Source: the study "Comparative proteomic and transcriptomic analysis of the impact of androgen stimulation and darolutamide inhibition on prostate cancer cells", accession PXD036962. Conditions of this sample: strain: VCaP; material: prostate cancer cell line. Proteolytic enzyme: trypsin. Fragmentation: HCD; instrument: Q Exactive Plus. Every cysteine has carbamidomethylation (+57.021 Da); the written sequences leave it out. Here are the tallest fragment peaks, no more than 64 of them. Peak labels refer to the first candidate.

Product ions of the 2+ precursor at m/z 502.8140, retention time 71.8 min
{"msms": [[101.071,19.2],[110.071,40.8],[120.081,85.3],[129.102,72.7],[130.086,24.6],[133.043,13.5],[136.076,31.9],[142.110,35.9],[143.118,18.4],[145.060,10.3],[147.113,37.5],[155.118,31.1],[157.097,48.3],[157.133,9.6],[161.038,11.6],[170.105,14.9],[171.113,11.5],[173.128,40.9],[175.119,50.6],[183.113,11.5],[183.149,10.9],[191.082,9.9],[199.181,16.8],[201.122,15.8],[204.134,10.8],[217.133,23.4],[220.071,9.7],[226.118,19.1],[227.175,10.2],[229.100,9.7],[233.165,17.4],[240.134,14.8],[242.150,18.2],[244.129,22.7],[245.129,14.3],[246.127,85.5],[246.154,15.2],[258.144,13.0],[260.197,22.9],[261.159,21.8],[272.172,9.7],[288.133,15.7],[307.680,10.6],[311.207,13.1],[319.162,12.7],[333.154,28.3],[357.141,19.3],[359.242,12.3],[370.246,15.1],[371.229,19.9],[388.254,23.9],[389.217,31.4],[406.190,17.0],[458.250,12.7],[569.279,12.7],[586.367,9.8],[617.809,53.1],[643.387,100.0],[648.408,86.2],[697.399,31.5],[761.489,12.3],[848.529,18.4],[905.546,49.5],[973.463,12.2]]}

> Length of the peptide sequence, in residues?
9 residues.

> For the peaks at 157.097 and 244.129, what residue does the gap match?
The separation is 87.032, consistent with serine (S) at residue mass 87.032.

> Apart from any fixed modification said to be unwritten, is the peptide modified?
None.

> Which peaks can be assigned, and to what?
{"immonium Q": 101.071, "immonium F": 120.081, "a2": 129.102, "y1-17": 130.086, "y1": 147.113, "b2": 157.097, "b3-18": 226.118, "int GSI-18": 240.134, "b3": 244.129, "int GSI": 258.144, "y2": 260.197, "y3-18": 370.246, "y3-17": 371.229, "y3": 388.254, "int FLQ": 389.217, "y5": 648.408, "y6": 761.489, "y7": 848.529, "y8": 905.546}

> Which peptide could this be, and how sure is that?
VGSIFLQLK, 99%

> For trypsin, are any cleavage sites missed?
No missed sites.